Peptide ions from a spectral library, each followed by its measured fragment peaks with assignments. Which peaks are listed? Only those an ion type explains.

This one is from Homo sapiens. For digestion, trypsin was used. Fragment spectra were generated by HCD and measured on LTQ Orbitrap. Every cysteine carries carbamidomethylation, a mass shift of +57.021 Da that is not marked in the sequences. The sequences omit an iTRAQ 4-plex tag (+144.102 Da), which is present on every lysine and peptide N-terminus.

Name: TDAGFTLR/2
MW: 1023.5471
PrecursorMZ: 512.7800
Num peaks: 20
120.081 18 imm. F
145.108 18 tag ion
158.092 12 y1-NH3
175.119 18 y1
218.161 13 a1
246.156 12 b1
288.203 6 y2
361.185 42 b2
389.250 5 y3
432.223 9 b3
489.244 17 b4
503.776 18 p-H2O²⁺
536.313 5 y4
593.341 24 y5
608.317 11 a5
636.312 14 b5
664.377 100 y6
719.349 20 b6-H2O
737.359 7 b6
779.404 33 y7
Confidence in the match: high

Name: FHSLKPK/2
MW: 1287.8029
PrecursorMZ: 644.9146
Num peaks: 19
110.071 17 imm. H
291.216 25 y1
292.179 4 b1
370.259 29 y2-H2O
388.270 100 y2
429.238 6 b2
430.795 8 y5²⁺
455.310 9 internal SLK-H2O
473.321 7 internal SLK
488.273 4 a3
490.319 13 y6-H2O²⁺
499.324 21 y6²⁺
610.383 6 internal HSLK
611.341 7 b4-H2O
635.906 16 p-H2O²⁺
660.468 14 y3
773.555 5 y4
860.583 10 y5
901.552 9 b5
Confidence in the match: fairly high

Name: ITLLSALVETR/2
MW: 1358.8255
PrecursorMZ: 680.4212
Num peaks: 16
145.109 100 tag ion
158.092 31 y1-NH3
175.119 63 y1
276.166 60 y2
341.229 38 b2-H2O
359.240 27 b2
444.330 35 a3
454.314 38 b3-H2O
472.324 67 b3
585.408 29 b4
617.361 31 y5
671.413 19 p-H2O²⁺
688.399 44 y6
725.469 35 b6-H2O
775.431 93 y7
888.515 26 y8
Confidence in the match: high

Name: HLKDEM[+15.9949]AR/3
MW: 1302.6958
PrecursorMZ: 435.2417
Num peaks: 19
110.071 52 imm. H
112.087 6 imm. R-NH3
158.092 14 y1-NH3
175.119 30 y1
246.155 6 y2
329.194 19 y3-CH4SO
334.232 5 b3²⁺
391.745 61 b4²⁺
413.909 100 p-CH4SO³⁺
423.235 34 y6-CH4SO²⁺
429.238 5 p-H2O³⁺
455.234 5 y6²⁺
456.268 11 b5²⁺
458.236 59 y4-CH4SO
479.777 78 y7-CH4SO²⁺
511.775 11 y7²⁺
522.234 6 y4
573.260 9 y5-CH4SO
845.463 7 y6-CH4SO
Confidence in the match: high